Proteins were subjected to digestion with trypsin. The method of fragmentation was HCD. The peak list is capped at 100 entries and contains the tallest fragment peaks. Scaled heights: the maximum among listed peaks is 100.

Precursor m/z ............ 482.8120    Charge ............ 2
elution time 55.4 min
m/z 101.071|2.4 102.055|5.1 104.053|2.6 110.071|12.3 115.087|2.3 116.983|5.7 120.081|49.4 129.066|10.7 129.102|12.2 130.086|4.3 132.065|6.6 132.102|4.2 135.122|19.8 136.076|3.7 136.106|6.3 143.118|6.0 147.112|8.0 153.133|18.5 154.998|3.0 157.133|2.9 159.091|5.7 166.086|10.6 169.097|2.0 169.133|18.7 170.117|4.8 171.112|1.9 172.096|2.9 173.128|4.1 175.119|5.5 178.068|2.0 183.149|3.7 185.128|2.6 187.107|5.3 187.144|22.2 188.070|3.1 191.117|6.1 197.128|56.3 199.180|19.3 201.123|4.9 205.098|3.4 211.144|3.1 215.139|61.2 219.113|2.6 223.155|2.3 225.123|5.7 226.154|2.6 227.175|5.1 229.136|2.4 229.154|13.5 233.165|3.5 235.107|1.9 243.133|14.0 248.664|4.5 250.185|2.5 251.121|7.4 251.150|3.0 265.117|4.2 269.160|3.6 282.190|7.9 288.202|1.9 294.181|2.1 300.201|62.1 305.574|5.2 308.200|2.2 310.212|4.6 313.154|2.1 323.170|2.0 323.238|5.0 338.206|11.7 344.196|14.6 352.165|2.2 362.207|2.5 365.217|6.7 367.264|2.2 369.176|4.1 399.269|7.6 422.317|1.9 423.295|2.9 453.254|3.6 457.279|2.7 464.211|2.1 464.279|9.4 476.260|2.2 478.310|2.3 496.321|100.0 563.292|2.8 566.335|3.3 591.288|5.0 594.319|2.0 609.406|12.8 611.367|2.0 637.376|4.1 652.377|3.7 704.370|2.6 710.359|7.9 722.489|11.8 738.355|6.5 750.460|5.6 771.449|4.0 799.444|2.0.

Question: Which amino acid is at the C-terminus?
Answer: That is lysine (K).

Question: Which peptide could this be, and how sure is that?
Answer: EILIPVFK(+6.02) - very high

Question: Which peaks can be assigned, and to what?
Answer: 153.13: y1, 300.20: y2, 399.27: y3, 496.32: y4, 248.66: y4^2, 609.41: y5, 722.49: y6, 243.13: b2, 135.12: y1-H2O, 136.11: y1-NH3, 282.19: y2-H2O, 478.31: y4-H2O, 225.12: b2-H2O, 338.21: b3-H2O, 102.06: a1, 215.14: a2, 169.13: internal PV-CO, 183.15: internal IP-CO, 197.13: internal PV, 199.18: internal IL-CO, 211.14: internal IP, 227.18: internal IL, 310.21: internal IPV, 344.20: internal PVF, 423.30: internal LIPV, 457.28: internal IPVF, 120.08: F immonium

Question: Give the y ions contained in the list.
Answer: y1, y2, y3, y4, y5 and y6.